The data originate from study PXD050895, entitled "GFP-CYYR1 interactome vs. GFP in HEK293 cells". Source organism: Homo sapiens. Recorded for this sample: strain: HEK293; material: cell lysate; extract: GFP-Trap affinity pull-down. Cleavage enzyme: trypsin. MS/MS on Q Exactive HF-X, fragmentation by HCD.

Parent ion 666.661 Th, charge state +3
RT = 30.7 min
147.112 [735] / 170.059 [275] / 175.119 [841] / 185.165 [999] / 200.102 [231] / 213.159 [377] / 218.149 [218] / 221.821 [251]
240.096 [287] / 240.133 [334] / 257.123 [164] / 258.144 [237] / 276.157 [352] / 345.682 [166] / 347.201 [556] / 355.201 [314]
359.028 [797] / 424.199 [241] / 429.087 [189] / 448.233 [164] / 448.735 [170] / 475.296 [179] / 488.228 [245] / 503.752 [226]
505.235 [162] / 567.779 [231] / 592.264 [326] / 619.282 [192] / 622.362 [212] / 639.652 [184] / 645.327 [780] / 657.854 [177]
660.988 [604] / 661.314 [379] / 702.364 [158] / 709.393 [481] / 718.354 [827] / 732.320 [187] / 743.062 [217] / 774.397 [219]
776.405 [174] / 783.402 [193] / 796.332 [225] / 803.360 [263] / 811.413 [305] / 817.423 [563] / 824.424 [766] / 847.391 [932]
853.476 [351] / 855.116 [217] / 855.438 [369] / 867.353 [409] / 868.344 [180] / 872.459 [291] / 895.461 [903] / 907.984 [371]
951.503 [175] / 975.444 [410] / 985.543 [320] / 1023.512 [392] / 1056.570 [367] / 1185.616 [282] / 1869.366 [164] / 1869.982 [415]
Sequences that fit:
* M[Oxidation]VRESVEQQADSFKATR, almost certain
Mods: oxidation on M1
Molecular formula: C82H136N26O30S
Theoretical neutral mass: 1996.9636 Da
Bonds covered: 11 of 16
Protein match: Dynamin-like GTPase OPA1, mitochondrial (OPA1, O60313)
Location: 555-571
Observed mass: 1996.961 Da
Order not shown by the fragments: M1-S5, A15-T16
Fragment matches: y1 (175.119), y3 (347.201), y4 (475.296), y5 (622.362), y6 (709.393), y6++ (355.201), y7 (824.424), y8 (895.461), y8++ (448.233), y9 (1023.512), b5 (619.282), b6 (718.354), b7 (847.391), b7++ (424.199), b8 (975.444), b8++ (488.228), y9-NH3++ (503.752), y10-NH3++ (567.779), precursor-CH4SO+++ (645.327), precursor-NH3+++ (660.988), y8++ isotope (448.735)